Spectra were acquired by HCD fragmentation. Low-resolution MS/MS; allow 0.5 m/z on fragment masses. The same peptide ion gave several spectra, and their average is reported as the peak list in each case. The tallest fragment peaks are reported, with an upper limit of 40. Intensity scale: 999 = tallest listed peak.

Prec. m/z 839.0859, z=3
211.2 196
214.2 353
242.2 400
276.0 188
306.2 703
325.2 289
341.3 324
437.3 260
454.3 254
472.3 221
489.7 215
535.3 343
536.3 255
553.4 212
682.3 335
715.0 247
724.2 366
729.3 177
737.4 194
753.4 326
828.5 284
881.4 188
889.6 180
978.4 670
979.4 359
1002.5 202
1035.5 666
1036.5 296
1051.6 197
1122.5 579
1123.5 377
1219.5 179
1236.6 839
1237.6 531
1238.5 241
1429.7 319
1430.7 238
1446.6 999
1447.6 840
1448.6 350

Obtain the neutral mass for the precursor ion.
Computed: 2514.236 Da. Method: (m/z − 1.00728) × 3.

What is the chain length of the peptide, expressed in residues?
22 residues.

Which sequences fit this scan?
- QIVLVDC[Carbamidomethyl]LQPLNSGPQAFNDMR: very high

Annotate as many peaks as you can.
y2 306.2; y3++ 211.2; y4 535.3; y5 682.3; y6 753.4; y7 881.4; y8 978.4; y8++ 489.7; y9 1035.5; y10 1122.5; y11 1236.6; y13 1446.6; y13++ 724.2; b2 242.2; b3 341.3; b4 454.3; b5 553.4; b7 828.5; y11-NH3 1219.5; y13-H2O++ 715.0; b4-NH3 437.3; b9-H2O 1051.6; a2 214.2; y8 iso1 979.4; y9 iso1 1036.5; y10 iso1 1123.5; y11 iso1 1237.6; y13 iso1 1447.6

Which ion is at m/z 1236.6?
m/z 1236.6 = y11; the last 11 residues (NSGPQAFNDMR), charge 1+.